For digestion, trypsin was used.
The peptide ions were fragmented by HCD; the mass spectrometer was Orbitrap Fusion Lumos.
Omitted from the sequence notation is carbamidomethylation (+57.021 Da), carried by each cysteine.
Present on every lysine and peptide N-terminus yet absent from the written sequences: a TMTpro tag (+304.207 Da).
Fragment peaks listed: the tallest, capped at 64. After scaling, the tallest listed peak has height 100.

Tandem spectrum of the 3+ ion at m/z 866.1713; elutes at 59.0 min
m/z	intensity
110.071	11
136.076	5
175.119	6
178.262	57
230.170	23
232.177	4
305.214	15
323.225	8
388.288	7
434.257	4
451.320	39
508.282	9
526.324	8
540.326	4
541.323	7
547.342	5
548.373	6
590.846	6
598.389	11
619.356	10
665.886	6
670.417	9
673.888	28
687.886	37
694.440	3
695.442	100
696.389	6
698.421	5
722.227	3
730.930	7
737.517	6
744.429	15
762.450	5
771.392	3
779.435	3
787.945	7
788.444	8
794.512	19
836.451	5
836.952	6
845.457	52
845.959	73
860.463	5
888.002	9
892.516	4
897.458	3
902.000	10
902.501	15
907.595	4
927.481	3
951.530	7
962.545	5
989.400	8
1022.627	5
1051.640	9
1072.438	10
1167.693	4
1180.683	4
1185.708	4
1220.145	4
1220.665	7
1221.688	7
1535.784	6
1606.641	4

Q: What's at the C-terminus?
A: Lysine, K.

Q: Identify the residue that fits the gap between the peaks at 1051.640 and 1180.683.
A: The step is 129.043; glutamate (E) has residue mass 129.043 and matches it.

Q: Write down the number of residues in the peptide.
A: It has 15 residues.

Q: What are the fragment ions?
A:
451.320 y1
598.389 y2
695.442 y3
794.512 y4
907.595 y5
1022.627 y6
737.517 b1
1051.640 b4
526.324 b4^2+
1180.683 b5
590.846 b5^2+
619.356 b6^2+
687.886 b7^2+
744.429 b8^2+
787.945 b9^2+
845.457 b10^2+
902.000 b11^2+
951.530 b12^2+
779.435 b9-17^2+
836.451 b10-18^2+
836.952 b10-17^2+
110.071 H immonium
305.214 whole tag
788.444 b9^2+ M+1
845.959 b10^2+ M+1
902.501 b11^2+ M+1

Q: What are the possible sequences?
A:
#1 KAQDEGHLSDIVPFK - 0.99

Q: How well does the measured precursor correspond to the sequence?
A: Referenced to the computed m/z of 866.1687, the error is +3.0 ppm.

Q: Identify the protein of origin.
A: Trifunctional enzyme subunit beta, mitochondrial (Hadhb, Q99JY0), residues 255 to 269.

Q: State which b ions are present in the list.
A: b1, b4, b5, b6, b7, b8, b9, b10, b11 and b12.